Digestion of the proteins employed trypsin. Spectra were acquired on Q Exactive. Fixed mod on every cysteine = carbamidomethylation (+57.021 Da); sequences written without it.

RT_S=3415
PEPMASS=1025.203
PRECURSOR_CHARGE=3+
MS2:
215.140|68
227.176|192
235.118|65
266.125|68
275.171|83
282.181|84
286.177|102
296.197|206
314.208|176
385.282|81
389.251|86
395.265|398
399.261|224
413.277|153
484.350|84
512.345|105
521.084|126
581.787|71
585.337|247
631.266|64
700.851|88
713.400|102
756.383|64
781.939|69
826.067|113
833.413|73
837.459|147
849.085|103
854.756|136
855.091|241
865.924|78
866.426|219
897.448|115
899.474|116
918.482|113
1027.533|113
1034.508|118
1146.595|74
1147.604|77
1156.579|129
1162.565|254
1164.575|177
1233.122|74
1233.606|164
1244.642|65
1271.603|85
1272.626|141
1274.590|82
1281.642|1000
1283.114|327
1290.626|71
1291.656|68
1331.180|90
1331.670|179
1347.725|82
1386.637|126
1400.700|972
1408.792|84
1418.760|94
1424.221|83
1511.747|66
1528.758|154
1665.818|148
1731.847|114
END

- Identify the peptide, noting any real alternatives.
  ILSVVPHGEIYTVHQPFEQWQPALER, confident

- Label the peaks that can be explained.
  y5 (585.337), y6 (713.400), y7 (899.474), y8 (1027.533), y9 (1156.579), y11 (1400.700), y11(2+) (700.851), y12 (1528.758), y13 (1665.818), y13(2+) (833.413), y19(2+) (1164.575), y20(2+) (1233.122), y21(2+) (1281.642), y22(2+) (1331.180), y24(2+) (1424.221), b2 (227.176), b3 (314.208), b4 (413.277), b5 (512.345), b13 (1408.792), b15(2+) (837.459), y12-NH3 (1511.747), y21-H2O(2+) (1272.626), b3-H2O (296.197), b4-H2O (395.265), a4 (385.282), a5 (484.350), internal PH (235.118), internal HQ (266.125), internal PAL (282.181), internal SVV (286.177), internal LSVV (399.261), y20(2+) isotope (1233.606), y22(2+) isotope (1331.670)

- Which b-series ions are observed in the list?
  b2, b3, b4, b5, b13 and b15.